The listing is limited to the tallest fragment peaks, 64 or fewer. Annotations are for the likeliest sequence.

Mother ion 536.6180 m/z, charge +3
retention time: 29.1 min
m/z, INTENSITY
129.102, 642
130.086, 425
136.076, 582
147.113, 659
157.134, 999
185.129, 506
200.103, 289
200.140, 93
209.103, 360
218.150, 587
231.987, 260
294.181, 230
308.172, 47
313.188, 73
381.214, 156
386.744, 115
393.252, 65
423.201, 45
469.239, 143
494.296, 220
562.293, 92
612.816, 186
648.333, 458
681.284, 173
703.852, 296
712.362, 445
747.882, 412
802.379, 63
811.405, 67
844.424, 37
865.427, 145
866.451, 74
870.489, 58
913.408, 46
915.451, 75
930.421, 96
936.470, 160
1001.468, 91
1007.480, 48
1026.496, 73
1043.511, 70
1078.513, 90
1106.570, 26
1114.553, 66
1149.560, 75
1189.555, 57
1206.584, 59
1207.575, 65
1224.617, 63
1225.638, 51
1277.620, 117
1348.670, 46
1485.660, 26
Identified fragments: 147.113 (y_1); 218.150 (y_2); 381.214 (y_3); 494.296 (y_4); 562.293 (y_9 2+); 1224.617 (y_10); 612.816 (y_10 2+); 648.333 (y_11 2+); 712.362 (y_12 2+); 747.882 (y_13 2+); 185.129 (b_2); 313.188 (b_3); 1114.553 (b_10); 129.102 (y_1-H2O); 130.086 (y_1-NH3); 200.140 (y_2-H2O); 703.852 (y_12-NH3 2+); 157.134 (a_2); 200.103 (internal-AQ); 136.076 (immonium Y)
Suggested sequence: LAQATQERTDLYAK
Estimated probability: 99%
Molecular formula: C69H114N20O24
Calculated mass: 1606.8315 Da
Cleavages seen: 9 of 13
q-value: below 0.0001
Protein: Structural maintenance of chromosomes protein 3 (Smc3, Q9CW03)
Taxon: Mus musculus
Measured neutral mass: 1606.832 Da
Stretches of unproven order: Q6-D10

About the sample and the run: Sample from Mus musculus. Sample details: material: nuclear extract; extract: GFP-trap immunoprecipitate. Protein digestion was performed with trypsin. Mass spectrometer: Q Exactive HF-X. Fragmentation method: HCD.